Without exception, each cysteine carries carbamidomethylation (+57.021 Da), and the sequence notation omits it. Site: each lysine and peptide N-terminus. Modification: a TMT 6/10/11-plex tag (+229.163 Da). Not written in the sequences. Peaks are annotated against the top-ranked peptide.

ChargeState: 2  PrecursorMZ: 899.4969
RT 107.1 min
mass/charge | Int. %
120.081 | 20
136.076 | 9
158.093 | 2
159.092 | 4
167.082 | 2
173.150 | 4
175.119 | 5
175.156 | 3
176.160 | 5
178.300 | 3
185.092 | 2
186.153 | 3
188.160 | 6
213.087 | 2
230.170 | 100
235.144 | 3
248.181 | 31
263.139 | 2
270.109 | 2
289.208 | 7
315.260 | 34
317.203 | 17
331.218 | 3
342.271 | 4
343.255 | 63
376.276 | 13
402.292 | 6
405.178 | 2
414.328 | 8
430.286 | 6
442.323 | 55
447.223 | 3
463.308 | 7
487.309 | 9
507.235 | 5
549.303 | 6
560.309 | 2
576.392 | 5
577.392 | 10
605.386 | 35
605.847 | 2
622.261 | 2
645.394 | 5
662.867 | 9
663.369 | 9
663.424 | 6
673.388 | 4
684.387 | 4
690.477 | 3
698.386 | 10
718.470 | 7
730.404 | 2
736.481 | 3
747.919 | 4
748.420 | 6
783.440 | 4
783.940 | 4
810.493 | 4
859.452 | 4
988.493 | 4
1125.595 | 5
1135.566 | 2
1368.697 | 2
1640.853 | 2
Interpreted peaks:
y1	376.276
y2	463.308
y3	576.392
y4	663.424
y5	810.493
y8	1125.595
y10	1368.697
b1	317.203
b2	430.286
b3	487.309
b4	673.388
b5	730.404
b6	859.452
b7	988.493
b8	1135.566
a1	289.208
a2	402.292
a4	645.394
imm(F)	120.081
imm(W)	159.092
whole tag	230.170
Sequences that fit:
  SIGWGEEFSLSK	99%
Chemical formula: C77[13C]8H130N16[15N]2O24 | Calculated mass: 1796.9714 Da | Cleavages seen: 11 of 11 | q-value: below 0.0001 | Order not shown by the fragments: none

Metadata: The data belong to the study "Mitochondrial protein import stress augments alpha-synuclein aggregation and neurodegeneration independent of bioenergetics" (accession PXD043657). Organism of origin: Mus musculus. Sample details: material: spinal cord, Triton X-100 insoluble fraction; extract: 0.5% Triton X-100 insoluble fraction. Digestion enzyme: trypsin. Which instrument? Orbitrap Fusion Lumos.